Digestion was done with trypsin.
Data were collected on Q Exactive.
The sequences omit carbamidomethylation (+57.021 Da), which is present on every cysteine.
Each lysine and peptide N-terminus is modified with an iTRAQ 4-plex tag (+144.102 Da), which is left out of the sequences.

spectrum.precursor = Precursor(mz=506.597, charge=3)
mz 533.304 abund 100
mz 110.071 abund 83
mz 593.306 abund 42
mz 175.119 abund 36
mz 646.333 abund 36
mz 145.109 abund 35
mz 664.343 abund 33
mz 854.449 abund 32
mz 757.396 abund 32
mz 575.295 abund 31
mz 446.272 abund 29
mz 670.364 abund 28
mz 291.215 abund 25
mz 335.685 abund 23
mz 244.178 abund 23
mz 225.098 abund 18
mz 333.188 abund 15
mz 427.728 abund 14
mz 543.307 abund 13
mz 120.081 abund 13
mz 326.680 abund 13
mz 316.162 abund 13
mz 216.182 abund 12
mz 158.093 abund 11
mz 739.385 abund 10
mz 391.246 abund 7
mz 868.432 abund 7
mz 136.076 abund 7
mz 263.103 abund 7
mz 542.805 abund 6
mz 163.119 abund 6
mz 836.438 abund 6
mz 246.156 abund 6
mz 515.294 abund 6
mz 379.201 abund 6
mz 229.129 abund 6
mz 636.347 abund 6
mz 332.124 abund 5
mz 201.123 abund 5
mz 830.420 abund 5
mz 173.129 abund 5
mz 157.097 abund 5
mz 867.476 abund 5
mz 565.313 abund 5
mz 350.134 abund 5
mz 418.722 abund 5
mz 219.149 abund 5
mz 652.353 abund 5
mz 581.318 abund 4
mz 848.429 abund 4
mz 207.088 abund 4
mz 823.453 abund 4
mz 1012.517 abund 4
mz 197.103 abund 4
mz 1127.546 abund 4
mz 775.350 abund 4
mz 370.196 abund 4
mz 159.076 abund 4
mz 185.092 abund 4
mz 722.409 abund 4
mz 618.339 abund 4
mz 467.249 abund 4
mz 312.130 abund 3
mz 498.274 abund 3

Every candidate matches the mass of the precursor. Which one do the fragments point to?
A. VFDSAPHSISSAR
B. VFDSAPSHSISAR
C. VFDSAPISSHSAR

Best fit: B
b and y ions matched: 14 for A, 18 for B and 13 for C.

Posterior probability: 0.99
Peak labels:
175.119 → y1
246.156 → y2
333.188 → y3
446.272 → y4
533.304 → y5
670.364 → y6
335.685 → y6^2
757.396 → y7
379.201 → y7^2
854.449 → y8
427.728 → y8^2
1012.517 → y10
1127.546 → y11
244.178 → b1
391.246 → b2
593.306 → b4
664.343 → b5
848.429 → b7
158.093 → y1-NH3
229.129 → y2-NH3
316.162 → y3-NH3
515.294 → y5-H2O
652.353 → y6-H2O
326.680 → y6-H2O^2
739.385 → y7-H2O
370.196 → y7-H2O^2
836.438 → y8-H2O
418.722 → y8-H2O^2
575.295 → b4-H2O
646.333 → b5-H2O
830.420 → b7-H2O
216.182 → a1
565.313 → a4
636.347 → a5
157.097 → PS-CO internal
159.076 → SA internal
173.129 → SI-CO internal
185.092 → PS internal
197.103 → SH-CO internal
201.123 → SI internal
207.088 → SH-H2O internal
225.098 → SH internal
263.103 → FD internal
312.130 → SHS internal
332.124 → FDS-H2O internal
350.134 → FDS internal
110.071 → Imm-H
120.081 → Imm-F
145.109 → whole tag